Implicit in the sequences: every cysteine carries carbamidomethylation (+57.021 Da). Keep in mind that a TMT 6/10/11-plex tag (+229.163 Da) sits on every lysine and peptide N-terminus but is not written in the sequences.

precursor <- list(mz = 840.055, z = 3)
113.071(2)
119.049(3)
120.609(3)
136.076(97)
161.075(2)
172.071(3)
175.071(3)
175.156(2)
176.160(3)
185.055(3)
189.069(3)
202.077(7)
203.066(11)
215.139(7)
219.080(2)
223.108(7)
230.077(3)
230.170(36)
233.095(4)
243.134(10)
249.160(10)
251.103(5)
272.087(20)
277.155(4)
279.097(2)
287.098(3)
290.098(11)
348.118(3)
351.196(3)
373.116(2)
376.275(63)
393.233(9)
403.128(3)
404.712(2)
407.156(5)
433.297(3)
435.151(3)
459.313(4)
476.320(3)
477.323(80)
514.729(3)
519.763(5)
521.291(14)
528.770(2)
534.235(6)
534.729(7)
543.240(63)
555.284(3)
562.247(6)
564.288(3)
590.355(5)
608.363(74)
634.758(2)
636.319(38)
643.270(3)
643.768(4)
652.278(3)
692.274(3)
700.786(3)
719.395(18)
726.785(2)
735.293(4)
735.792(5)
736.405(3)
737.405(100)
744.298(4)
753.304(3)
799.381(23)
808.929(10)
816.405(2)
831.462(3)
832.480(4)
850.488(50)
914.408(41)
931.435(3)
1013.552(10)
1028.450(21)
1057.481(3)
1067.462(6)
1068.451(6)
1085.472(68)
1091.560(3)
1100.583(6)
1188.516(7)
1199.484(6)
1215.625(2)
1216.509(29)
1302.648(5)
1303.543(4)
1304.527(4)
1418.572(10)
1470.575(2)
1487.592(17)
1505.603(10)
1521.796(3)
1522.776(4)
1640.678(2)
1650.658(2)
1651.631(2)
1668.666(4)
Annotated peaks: imm(Y) at 136.076, int. GM-CO at 161.075, int. NG at 172.071, int. SD-CO at 175.071, int. SD-H2O at 185.055, int. GM at 189.069, int. SD at 203.066, int. IE-CO at 215.139, int. MS at 219.080, int. SY-CO at 223.108, int. DN at 230.077, intact tag at 230.170, int. MT at 233.095, int. IE at 243.134, int. YI-CO at 249.160, int. SY at 251.103, int. SDS-H2O at 272.087, int. YI at 277.155, int. DY at 279.097, int. DNG at 287.098, int. SDS at 290.098, y(1) at 376.275, b(1) at 393.233, int. QDY at 407.156, y(2)-H2O at 459.313, y(2) at 477.323, b(2) at 521.291, y(3)-H2O at 590.355, y(3) at 608.363, b(3) at 636.319, y(4)-H2O at 719.395, y(4) at 737.405, b(4) at 799.381, y(5)-H2O at 832.480, y(5) at 850.488, b(5) at 914.408, y(6) at 1013.552, b(6) at 1028.450, a(7) at 1057.481, b(7)-H2O at 1067.462, b(7)-NH3 at 1068.451, b(7) at 1085.472, y(7) at 1100.583, a(8) at 1188.516, b(8)-NH3 at 1199.484, b(8) at 1216.509, y(9) at 1302.648, b(9) at 1303.543, b(10) at 1418.572, b(11)-H2O at 1487.592, b(11) at 1505.603, a(12) at 1640.678, b(12)-H2O at 1650.658, b(12)-NH3 at 1651.631, b(12) at 1668.666
Match: YQDYDNGMSDSYIEMTK
How sure: confident
Lower-ranked matches: none close
Elemental formula: C103[13C]8H166N22[15N]2O38S2; Calculated mass: 2517.1445 Da; Intensity explained: 82%; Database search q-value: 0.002; Measured neutral mass: 2517.143 Da; Stretches of unproven order: none

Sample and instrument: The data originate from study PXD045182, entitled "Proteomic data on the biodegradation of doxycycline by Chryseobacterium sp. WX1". Species of origin: Chryseobacterium sp. P567. Conditions of this sample: strain: WX1; material: cells; time: 24 h; medium: doxycycline degradation medium. The digesting enzyme was trypsin. The fragmentation method was HCD, and the measurements were made on Orbitrap Exploris 480.